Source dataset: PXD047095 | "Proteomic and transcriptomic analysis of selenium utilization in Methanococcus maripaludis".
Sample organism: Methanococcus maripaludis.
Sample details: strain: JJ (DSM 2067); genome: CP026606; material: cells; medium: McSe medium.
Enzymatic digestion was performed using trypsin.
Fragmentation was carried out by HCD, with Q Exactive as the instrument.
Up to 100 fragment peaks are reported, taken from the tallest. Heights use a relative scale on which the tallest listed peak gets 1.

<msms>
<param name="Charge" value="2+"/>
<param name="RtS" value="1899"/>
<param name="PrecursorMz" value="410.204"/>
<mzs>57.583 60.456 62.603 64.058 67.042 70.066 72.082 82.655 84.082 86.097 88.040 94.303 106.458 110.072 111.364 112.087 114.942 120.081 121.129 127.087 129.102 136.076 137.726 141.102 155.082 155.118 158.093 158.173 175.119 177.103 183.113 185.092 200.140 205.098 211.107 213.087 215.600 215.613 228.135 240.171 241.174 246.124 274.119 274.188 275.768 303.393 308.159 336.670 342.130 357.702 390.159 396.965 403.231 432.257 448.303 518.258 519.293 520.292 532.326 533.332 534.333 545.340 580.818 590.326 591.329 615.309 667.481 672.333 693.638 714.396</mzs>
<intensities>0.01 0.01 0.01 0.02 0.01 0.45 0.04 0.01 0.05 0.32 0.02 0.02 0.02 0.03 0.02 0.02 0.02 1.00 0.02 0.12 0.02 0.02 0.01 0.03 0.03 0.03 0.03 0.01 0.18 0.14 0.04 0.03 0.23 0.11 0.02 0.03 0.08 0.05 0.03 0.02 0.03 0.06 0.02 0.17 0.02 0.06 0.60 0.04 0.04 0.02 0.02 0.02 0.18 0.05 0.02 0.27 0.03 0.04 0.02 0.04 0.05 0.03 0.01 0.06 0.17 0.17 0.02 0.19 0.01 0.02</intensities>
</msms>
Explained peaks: y1 (175.119) | y2 (274.188) | y3 (403.231) | y4 (518.258) | y5 (615.309) | y5(2+) (308.159) | y6 (672.333) | y6(2+) (336.670) | b2 (205.098) | y1-NH3 (158.093) | a2 (177.103) | internal-GP-CO (127.087) | internal-GP (155.082) | internal-PD-CO (185.092) | internal-PD (213.087) | internal-PDE (342.130) | imm P (70.066) | imm V (72.082) | imm D (88.040) | imm R-NH3 (112.087) | imm F (120.081)
Hits:
* FGPDEVR	very strong, 99%
Modified residues: none; Chemical formula: C36H54N10O12; Calculated monoisotopic mass: 818.3923 Da; Backbone bonds with an ion: 6 of 6; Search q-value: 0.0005; Measured neutral mass: 818.393 Da; Residues whose order the peaks leave open: none